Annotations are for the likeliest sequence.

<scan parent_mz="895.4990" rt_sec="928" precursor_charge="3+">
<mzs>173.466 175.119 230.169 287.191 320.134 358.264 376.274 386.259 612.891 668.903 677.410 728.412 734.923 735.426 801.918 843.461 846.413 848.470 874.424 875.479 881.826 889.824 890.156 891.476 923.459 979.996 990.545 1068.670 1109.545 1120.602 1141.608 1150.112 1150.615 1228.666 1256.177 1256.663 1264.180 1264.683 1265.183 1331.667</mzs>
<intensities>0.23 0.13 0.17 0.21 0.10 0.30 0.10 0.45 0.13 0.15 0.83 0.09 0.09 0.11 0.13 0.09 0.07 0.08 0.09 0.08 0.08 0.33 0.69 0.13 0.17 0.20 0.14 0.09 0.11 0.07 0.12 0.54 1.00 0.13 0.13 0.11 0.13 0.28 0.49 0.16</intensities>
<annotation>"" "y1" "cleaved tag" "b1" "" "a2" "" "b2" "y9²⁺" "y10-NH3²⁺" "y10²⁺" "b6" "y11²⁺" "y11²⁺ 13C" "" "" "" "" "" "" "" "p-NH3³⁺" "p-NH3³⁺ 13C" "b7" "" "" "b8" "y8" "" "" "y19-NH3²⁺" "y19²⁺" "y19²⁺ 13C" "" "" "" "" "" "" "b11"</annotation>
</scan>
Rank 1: (tmt)-GVPSSAYVPEDERPK(tmt)PALSAR (prob. 99%)
Modifications: a TMT 6/10/11-plex tag on the N-terminus and a TMT 6/10/11-plex tag on K15 | Molecular formula: C113[13C]8H196N30[15N]2O36 | Theoretical neutral mass: 2683.4699 Da | Precursor error: +2.0 ppm | Protein: RNB domain-containing protein (CTHT_0027950, G0S7F4) | Protein positions: 1169-1189 | Measured neutral mass: 2683.475 Da | Residues the ladder does not order: P3-A6, P9-E10, P14-A20

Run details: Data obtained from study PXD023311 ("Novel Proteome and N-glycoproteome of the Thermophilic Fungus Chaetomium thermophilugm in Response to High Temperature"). Sample from Thermochaetoides thermophila. Sample conditions: strain: CGMCC 3.17990; material: mycelium; medium: CCM medium; time: 3 days growth; temperature: 30, 50 and 55 °C mixed in one TMT set; fraction: 5. Digestion enzyme: trypsin. MS/MS on Q Exactive Plus, fragmentation by HCD.